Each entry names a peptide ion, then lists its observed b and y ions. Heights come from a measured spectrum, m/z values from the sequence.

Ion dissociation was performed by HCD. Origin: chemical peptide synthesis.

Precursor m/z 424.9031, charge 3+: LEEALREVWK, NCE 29
  147.113 330 "y1"
  243.134 190 "b2"
  333.192 260 "y2"
  359.206 20 "y5++"
  415.748 50 "y6++"
  432.261 40 "y3"
  451.266 220 "y7++"
  515.788 750 "y8++"
  561.303 30 "y4"
  580.309 1000 "y9++"
  717.404 50 "y5"
  830.488 50 "y6"
  901.525 100 "y7"
  940.510 20 "b8"

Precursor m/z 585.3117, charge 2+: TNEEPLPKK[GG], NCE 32
  216.098 410 "b2"
  261.156 100 "y1"
  345.140 290 "b3"
  348.724 50 "y5++"
  389.251 50 "y2"
  474.183 100 "b4"
  486.303 1000 "y3"
  571.236 10 "b5"
  599.388 70 "y4"
  684.320 20 "b6"
  696.440 920 "y5"
  825.483 80 "y6"
  954.525 140 "y7"

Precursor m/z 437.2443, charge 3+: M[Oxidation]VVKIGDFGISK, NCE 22
  147.113 57 "y1"
  234.145 94 "y2"
  247.111 151 "b2"
  276.163 76 "y5++"
  346.180 38 "b3"
  347.229 38 "y3"
  380.207 38 "b7++"
  404.250 264 "y4"
  418.729 38 "y8++"
  474.274 38 "b4"
  482.252 19 "b9++"
  482.777 283 "y9++"
  532.311 1000 "y10++"
  551.319 132 "y5"
  581.845 226 "y11++"
  666.346 57 "y6"
  723.367 132 "y7"
  759.407 38 "b7"
  836.451 151 "y8"
  963.497 19 "b9"
  964.546 19 "y9"

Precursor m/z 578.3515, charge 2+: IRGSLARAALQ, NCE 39
  147.076 1000 "y1"
  260.160 382 "y2"
  270.192 281 "b2"
  299.687 34 "b6++"
  327.214 34 "b3"
  331.198 22 "y3"
  377.738 506 "b7++"
  402.235 22 "y4"
  413.256 135 "b8++"
  414.246 45 "b4"
  448.775 348 "b9++"
  505.317 326 "b10++"
  521.809 259 "y10++"
  527.330 135 "b5"
  558.336 56 "y5"
  598.367 146 "b6"
  629.373 112 "y6"
  742.457 79 "y7"
  829.489 101 "y8"
  886.510 742 "y9"

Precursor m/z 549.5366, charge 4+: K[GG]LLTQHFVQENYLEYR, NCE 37
  175.119 380 "y1"
  290.658 30 "y4++"
  338.182 690 "y2"
  356.229 120 "b2"
  418.243 180 "b6++"
  467.225 1000 "y3"
  469.313 110 "b3"
  491.777 210 "b7++"
  541.311 220 "b8++"
  580.309 680 "y4"
  605.341 160 "b9++"
  669.862 70 "b10++"
  698.420 100 "b5"
  726.883 30 "b11++"
  743.372 260 "y5"
  835.478 100 "b6"
  857.415 50 "y6"
  982.547 90 "b7"
  1081.615 110 "b8"

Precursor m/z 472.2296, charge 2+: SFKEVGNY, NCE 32
  182.081 1000 "y1"
  235.108 160 "b2"
  296.124 110 "y2"
  353.146 50 "y3"
  363.203 120 "b3"
  452.214 40 "y4"
  492.245 480 "b4"
  581.257 20 "y5"
  591.314 250 "b5"
  648.335 220 "b6"
  709.352 390 "y6"
  762.378 90 "b7"
  856.420 20 "y7"

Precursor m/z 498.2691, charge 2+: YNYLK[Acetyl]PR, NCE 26
  175.119 30 "y1"
  272.172 390 "y2"
  278.114 700 "b2"
  278.184 20 "y4++"
  359.716 110 "y5++"
  416.737 10 "y6++"
  441.177 190 "b3"
  442.277 660 "y3"
  554.261 10 "b4"
  555.361 670 "y4"
  718.425 1000 "y5"
  724.366 10 "b5"
  832.468 270 "y6"

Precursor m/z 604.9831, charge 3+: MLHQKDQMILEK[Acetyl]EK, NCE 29
  147.113 70 "y1"
  245.132 100 "b2"
  276.155 70 "y2"
  344.697 40 "y5++"
  377.189 50 "b6++"
  382.191 180 "b3"
  401.239 40 "y6++"
  441.219 160 "b7++"
  446.261 190 "y3"
  466.760 30 "y7++"
  506.739 270 "b8++"
  510.249 70 "b4"
  530.789 10 "y8++"
  563.281 240 "b9++"
  575.304 360 "y4"
  619.823 40 "b10++"
  638.344 20 "b5"
  652.350 90 "y10++"
  684.344 20 "b11++"
  688.388 1000 "y5"
  716.379 170 "y11++"
  753.371 60 "b6"
  769.397 20 "b12++"
  784.909 680 "y12++"
  801.472 460 "y6"
  833.918 10 "b13++"
  841.451 140 "y13++"
  881.430 130 "b7"
  932.512 200 "y7"
  1012.470 100 "b8"
  1060.571 30 "y8"
  1125.554 40 "b9"
  1175.598 50 "y9"
  1303.693 50 "y10"

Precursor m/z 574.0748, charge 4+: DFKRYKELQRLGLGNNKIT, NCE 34
  120.066 455 "y1"
  233.150 545 "y2"
  263.103 61 "b2"
  274.153 30 "b4++"
  361.245 30 "y3"
  419.732 333 "b6++"
  455.586 91 "b10+++"
  484.253 212 "b7++"
  512.288 394 "b12+++"
  540.795 333 "b8++"
  547.299 91 "b4"
  549.982 151 "b13+++"
  568.990 394 "b14+++"
  589.330 242 "y5"
  607.004 1000 "b15+++"
  645.018 576 "b16+++"
  646.352 61 "y6"
  663.896 61 "y12++"
  677.732 91 "y17+++"
  682.875 91 "b10++"
  687.717 242 "b17+++"
  725.411 121 "b18+++"
  728.418 30 "y13++"
  739.417 61 "b11++"
  767.928 91 "b12++"
  824.470 121 "b13++"
  838.457 61 "b6"
  852.981 273 "b14++"
  910.002 576 "b15++"
  967.024 303 "b16++"

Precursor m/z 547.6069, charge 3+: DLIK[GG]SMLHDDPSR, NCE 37
  175.119 100 "y1"
  229.118 190 "b2"
  262.151 10 "y2"
  359.204 1000 "y3"
  363.662 180 "y6++"
  420.204 60 "y7++"
  474.231 160 "y4"
  485.724 30 "y8++"
  529.240 160 "y9++"
  589.258 220 "y5"
  641.808 20 "b10++"
  650.309 190 "y10++"
  706.851 50 "y11++"
  726.317 280 "y6"
  839.401 110 "y7"
  970.441 80 "y8"
  1057.473 190 "y9"

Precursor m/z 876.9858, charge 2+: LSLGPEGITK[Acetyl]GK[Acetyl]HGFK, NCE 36
  147.113 190 "y1"
  201.123 320 "b2"
  294.181 70 "y2"
  351.203 400 "y3"
  488.262 670 "y4"
  493.775 70 "y8++"
  578.827 90 "y10++"
  658.367 70 "y5"
  691.875 280 "y12++"
  715.389 680 "y6"
  720.386 240 "y13++"
  885.494 430 "y7"
  986.542 1000 "y8"
  1099.626 220 "y9"
  1156.647 640 "y10"
  1285.690 180 "y11"
  1382.743 270 "y12"
  1439.764 280 "y13"

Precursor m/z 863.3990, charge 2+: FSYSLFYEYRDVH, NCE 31
  156.077 950 "y1"
  235.108 160 "b2"
  255.145 220 "y2"
  370.172 60 "y3"
  398.171 70 "b3"
  485.203 130 "b4"
  526.273 100 "y4"
  564.759 60 "y8++"
  598.287 40 "b5"
  621.301 60 "y9++"
  664.817 110 "y10++"
  689.337 320 "y5"
  746.349 150 "y11++"
  789.865 70 "y12++"
  818.379 330 "y6"
  981.442 760 "y7"
  1128.511 1000 "y8"
  1241.595 330 "y9"
  1328.627 370 "y10"
  1471.653 240 "b11"
  1491.690 80 "y11"